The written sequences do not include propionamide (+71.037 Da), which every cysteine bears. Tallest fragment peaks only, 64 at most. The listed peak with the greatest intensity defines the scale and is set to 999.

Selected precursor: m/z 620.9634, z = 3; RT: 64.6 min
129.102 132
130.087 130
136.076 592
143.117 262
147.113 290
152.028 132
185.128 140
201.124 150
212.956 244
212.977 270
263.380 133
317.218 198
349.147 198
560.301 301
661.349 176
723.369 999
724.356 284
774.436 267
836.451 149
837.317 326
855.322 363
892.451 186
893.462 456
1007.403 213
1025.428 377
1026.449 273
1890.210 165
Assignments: {"y(1)-H2O": 129.102, "y(1)-NH3": 130.087, "Imm-Y": 136.076, "y(1)": 147.113, "y(3)": 317.218, "y(5)": 560.301, "y(6)": 723.369, "y(7)": 836.451, "b(7)-H2O": 837.317, "b(7)": 855.322, "y(8)": 893.462, "b(9)": 1025.428}
Candidate: EDNHPFDLGLYNEAVK
Estimated probability: 0.90
Close rivals: none close
Mods: none
Molecular formula: C83H121N21O28
Precursor mass error: -0.3 ppm
Cleavages seen: 7 of 15
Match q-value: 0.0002
Protein's organism: Bos taurus
Order taken from the database: E1-D7, N12-E13, A14-V15

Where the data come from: The sample comes from Bos taurus. Sample details: strain: German Holstein; material: kidney cortex and medulla; medium: total mixed ration, 15% crude protein. The enzyme used for digestion was trypsin. Acquired on Q Exactive HF.